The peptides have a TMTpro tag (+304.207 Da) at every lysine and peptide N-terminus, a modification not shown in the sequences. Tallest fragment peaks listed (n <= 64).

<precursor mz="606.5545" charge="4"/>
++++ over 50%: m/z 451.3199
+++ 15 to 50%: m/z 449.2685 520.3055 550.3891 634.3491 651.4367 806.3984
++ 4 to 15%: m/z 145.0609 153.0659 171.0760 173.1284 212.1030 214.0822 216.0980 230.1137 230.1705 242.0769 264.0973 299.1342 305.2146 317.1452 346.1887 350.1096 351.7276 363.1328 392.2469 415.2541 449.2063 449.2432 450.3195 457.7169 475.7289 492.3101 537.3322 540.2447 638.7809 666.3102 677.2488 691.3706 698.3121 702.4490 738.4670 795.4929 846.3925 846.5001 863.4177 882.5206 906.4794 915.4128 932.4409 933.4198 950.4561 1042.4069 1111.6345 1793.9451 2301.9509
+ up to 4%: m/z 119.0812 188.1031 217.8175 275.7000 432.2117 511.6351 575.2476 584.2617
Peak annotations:
m/z 451.3199: y1
m/z 550.3891: y2
m/z 275.7000: y2++
m/z 651.4367: y3
m/z 738.4670: y4
m/z 795.4929: y5
m/z 882.5206: y6
m/z 1111.6345: y8
m/z 392.2469: b1
m/z 449.2685: b2
m/z 520.3055: b3
m/z 634.3491: b4
m/z 691.3706: b5
m/z 806.3984: b6
m/z 863.4177: b7
m/z 950.4561: b8
m/z 846.3925: b7-NH3
m/z 932.4409: b8-H2O
m/z 933.4198: b8-NH3
m/z 492.3101: a3
m/z 145.0609: int GS
m/z 188.1031: int SQ-CO
m/z 212.1030: int QT-H2O
m/z 216.0980: int SQ
m/z 230.1137: int QT
m/z 299.1342: int SQT-H2O
m/z 317.1452: int SQT
m/z 363.1328: int M(ox)SQ
m/z 305.2146: whole tag
Best hit: SGANGDGSM(ox)SQTQSGSTVK
Posterior probability: 99%
Lower-ranked matches: none in contention
Formula: C84[13C]14H165N25[15N]4O39S; Theoretical neutral mass: 2422.1891 Da; Error: -0.1 ppm; Matched intensity: 66%; Backbone bonds with an ion: 15 of 18; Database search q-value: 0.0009; Protein's organism: Achromobacter lyticus; Order not shown by the fragments: M9-Q11, T12-Q13

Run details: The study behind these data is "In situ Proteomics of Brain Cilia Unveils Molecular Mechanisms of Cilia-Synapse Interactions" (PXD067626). Sample origin: Mus musculus. Sample details: extract: streptavidin-enriched biotinylated proteins; fraction: fraction 4. The sample was digested using trypsin. The data were collected using HCD fragmentation.